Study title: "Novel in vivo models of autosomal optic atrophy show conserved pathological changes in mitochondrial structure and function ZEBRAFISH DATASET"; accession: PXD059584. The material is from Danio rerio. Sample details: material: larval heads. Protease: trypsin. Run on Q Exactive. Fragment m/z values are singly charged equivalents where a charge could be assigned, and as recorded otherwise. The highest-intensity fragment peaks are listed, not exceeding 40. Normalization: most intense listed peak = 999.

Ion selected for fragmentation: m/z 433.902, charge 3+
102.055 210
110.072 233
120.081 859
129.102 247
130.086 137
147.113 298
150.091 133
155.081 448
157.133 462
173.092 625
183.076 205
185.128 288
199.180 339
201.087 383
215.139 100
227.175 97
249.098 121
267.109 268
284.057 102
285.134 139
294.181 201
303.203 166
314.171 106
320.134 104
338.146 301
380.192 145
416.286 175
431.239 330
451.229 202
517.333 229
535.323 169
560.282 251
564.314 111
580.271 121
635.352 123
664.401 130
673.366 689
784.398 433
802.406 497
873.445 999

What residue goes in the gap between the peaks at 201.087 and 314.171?
gap=113.084; residue=leucine or isoleucine (L/I); residue mass=113.084

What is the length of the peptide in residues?
It contains 11 residues.

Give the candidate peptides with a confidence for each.
EAIIAEIEHFK
Reliability: firm

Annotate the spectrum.
mz,ion
102.055,a1
110.072,Imm-H
120.081,Imm-F
129.102,y1-18
130.086,y1-17
147.113,y1
157.133,internal-AI-28
173.092,a2
183.076,b2-18
185.128,internal-AI
199.180,internal-II-28
201.087,b2
227.175,internal-II
249.098,internal-EH-18
267.109,internal-EH
285.134,internal-HF
294.181,y2
314.171,b3
380.192,internal-IEH
431.239,y3
560.282,y4
673.366,y5
784.398,y6-18
802.406,y6
873.445,y7

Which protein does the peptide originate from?
Uncharacterized protein LOC566445 (si:dkey-183i3.5, A0AB13A9X0), residues 229 to 239.

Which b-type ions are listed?
b2 and b3.

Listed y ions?
y1, y2, y3, y4, y5, y6 and y7.

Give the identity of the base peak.
The m/z 873.445 peak is y7, meaning the last 7 residues (AEIEHFK), charge 1+.